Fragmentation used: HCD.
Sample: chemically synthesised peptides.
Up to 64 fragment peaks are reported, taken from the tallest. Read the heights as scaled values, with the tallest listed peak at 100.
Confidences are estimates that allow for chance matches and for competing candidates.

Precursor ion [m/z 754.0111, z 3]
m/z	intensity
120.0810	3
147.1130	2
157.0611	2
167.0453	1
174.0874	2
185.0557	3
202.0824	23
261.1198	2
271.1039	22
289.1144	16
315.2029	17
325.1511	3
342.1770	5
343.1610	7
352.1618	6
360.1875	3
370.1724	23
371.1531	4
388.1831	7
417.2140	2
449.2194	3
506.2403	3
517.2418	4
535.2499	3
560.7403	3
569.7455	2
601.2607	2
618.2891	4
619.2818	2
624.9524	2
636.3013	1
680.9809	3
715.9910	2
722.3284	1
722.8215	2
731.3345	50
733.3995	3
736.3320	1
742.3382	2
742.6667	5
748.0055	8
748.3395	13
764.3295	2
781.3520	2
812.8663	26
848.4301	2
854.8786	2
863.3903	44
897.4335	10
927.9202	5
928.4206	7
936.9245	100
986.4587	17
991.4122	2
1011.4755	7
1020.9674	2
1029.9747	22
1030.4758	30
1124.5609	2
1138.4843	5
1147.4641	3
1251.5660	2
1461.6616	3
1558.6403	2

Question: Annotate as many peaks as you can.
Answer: 147.1130 -> y1; 315.2029 -> y3; 733.3995 -> y6; 848.4301 -> y7; 618.2891 -> y11 2+; 1461.6616 -> y13; 731.3345 -> y13 2+; 812.8663 -> y14 2+; 863.3903 -> y15 2+; 936.9245 -> y16 2+; 986.4587 -> y17 2+; 1029.9747 -> y18 2+; 202.0824 -> b2; 289.1144 -> b3; 388.1831 -> b4; 535.2499 -> b5; 636.3013 -> b6; 722.3284 -> y13-H2O 2+; 722.8215 -> y13-NH3 2+; 854.8786 -> y15-NH3 2+; 927.9202 -> y16-H2O 2+; 1020.9674 -> y18-H2O 2+; 185.0557 -> b2-NH3; 271.1039 -> b3-H2O; 370.1724 -> b4-H2O; 371.1531 -> b4-NH3; 517.2418 -> b5-H2O; 781.3520 -> b7-H2O; 174.0874 -> a2; 261.1198 -> a3; 360.1875 -> a4; 748.0055 -> p-H2O 3+; 748.3395 -> p-NH3 3+; 120.0810 -> imm F; 928.4206 -> y16-H2O 2+ 13C; 1030.4758 -> y18 2+ 13C

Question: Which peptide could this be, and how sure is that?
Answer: SNSVFTYPENGTDDFRDPAK, 99%

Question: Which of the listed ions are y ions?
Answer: y1, y3, y6, y7, y11, y13, y14, y15, y16, y17 and y18.

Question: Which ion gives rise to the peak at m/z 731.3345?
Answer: The ion y13 2+ accounts for m/z 731.3345: the last 13 residues (PENGTDDFRDPAK), charge 2+.

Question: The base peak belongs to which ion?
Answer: The ion observed at m/z 936.9245 is y16 2+. It represents the last 16 residues (FTYPENGTDDFRDPAK), charge 2+.

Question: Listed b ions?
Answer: b2, b3, b4, b5 and b6.